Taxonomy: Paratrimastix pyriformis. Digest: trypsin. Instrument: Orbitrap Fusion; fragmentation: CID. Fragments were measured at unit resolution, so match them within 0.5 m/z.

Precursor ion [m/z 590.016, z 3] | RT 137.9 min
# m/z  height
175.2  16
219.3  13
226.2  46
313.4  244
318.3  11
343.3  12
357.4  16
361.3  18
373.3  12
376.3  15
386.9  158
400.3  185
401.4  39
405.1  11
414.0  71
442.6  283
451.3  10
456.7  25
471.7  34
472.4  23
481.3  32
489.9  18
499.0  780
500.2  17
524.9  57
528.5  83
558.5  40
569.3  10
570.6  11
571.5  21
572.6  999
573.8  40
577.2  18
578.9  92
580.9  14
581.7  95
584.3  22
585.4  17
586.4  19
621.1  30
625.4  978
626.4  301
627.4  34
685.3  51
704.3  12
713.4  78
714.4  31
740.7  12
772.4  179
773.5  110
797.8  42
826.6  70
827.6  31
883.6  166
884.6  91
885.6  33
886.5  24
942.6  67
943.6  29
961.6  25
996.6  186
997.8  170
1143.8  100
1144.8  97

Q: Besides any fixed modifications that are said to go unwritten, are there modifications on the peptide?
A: Yes. To report: a TMT 6/10/11-plex tag on the N-terminus.

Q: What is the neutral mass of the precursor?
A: By the relation M = (m/z − 1.00728) × 3, M is 1767.026 Da.

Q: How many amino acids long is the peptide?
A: Peptide length = 13 residues.

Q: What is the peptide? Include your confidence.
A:
  [+229.1629]-LLEQIGLFPQPQR (99%)

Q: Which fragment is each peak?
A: 313.4: y5++, 343.3: b1, 386.9: y6++, 400.3: y3, 401.4: y3 isotope, 442.6: b6++, 471.7: y8++, 499.0: b7++, 528.5: y9++, 572.6: b8++, 621.1: b9++, 625.4: y5, 626.4: y5 isotope, 772.4: y6, 773.5: y6 isotope, 826.6: b5, 827.6: b5 isotope, 883.6: b6, 884.6: b6 isotope, 942.6: y8, 943.6: y8 isotope, 996.6: b7, 1143.8: b8

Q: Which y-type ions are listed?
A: y3, y5, y6, y8 and y9.

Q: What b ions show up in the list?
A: b1, b5, b6, b7, b8 and b9.

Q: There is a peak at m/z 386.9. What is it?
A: Peak at m/z 386.9, assigned y6++: the last 6 residues (FPQPQR), charge 2+.